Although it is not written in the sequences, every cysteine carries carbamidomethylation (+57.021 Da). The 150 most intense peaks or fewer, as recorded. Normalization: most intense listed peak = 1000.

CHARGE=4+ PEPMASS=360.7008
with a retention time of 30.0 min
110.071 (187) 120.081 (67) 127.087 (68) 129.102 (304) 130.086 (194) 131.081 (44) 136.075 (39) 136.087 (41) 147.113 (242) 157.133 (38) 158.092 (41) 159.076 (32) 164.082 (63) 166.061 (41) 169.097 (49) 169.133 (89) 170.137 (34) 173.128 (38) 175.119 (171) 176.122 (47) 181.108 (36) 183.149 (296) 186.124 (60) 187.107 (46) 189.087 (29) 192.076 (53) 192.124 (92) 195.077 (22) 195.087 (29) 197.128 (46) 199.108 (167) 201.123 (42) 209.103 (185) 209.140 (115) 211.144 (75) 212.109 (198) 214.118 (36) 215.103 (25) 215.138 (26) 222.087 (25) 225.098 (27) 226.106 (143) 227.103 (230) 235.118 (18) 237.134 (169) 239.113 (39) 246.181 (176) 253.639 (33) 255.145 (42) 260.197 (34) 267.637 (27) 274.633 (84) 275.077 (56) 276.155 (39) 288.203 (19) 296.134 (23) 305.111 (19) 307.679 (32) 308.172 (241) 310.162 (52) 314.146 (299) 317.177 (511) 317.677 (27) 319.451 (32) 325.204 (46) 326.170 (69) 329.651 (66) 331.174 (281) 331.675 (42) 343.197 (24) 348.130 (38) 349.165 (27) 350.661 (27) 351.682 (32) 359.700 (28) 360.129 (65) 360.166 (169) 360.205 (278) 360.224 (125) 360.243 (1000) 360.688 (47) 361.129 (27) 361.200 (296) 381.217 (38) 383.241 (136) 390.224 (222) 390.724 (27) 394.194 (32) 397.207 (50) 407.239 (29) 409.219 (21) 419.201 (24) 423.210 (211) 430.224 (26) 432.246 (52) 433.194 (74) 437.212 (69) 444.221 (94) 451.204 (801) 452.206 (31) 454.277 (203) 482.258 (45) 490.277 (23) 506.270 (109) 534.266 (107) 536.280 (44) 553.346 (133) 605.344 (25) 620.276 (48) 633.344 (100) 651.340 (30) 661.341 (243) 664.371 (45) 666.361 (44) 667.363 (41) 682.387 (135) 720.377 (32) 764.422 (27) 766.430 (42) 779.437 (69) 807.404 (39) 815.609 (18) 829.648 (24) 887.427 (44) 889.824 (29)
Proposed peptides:
1. [+42.0106]-RDHPLPEVAHVK	99%
PTMs: acetylation on the N-terminus; Molecular formula: C64H102N20O18; Precursor error: +4.2 ppm; Share of listed intensity explained: 53%; Bonds covered: 10 of 11; Taxon: Homo sapiens; Precursor neutral mass: 1438.774 Da; Order taken from the database: R1-D2
Peak annotations:
imm(H): 110.071
y1-H2O: 129.102
y1-NH3: 130.086
y1: 147.113
internal AH-CO: 181.108
internal PL-CO: 183.149
y3²⁺: 192.124
internal PE-CO: 199.108
internal AH: 209.103
internal HV-CO: 209.140
internal PL: 211.144
b3²⁺: 226.106
internal PE: 227.103
internal HP: 235.118
internal HV: 237.134
y2: 246.181
b4²⁺: 274.633
b2-H2O: 296.134
internal VAH: 308.172
b2: 314.146
internal PEV: 326.170
b5²⁺: 331.174
b5²⁺ isotope: 331.675
y7-H2O²⁺: 381.217
y3: 383.241
y7²⁺: 390.224
y7²⁺ isotope: 390.724
internal PEVA: 397.207
internal VAHV: 407.239
a3: 423.210
b3-H2O: 433.194
internal EVAH: 437.212
b7²⁺: 444.221
b3: 451.204
b3 isotope: 452.206
y4: 454.277
internal PEVAH: 534.266
y5: 553.346
a5: 633.344
b5: 661.341
y6-H2O: 664.371
y6: 682.387
y7: 779.437

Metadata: The biological source of the sample is Homo sapiens. Experimental condition: clinical group: histologically normal; time: adult; material: heart; extract: SDS-PAGE gel protein fractionation; method: gel fractionation, LTQ Orbitrap Elite; fraction: 20. The digesting enzyme was trypsin. Fragmentation was carried out by HCD.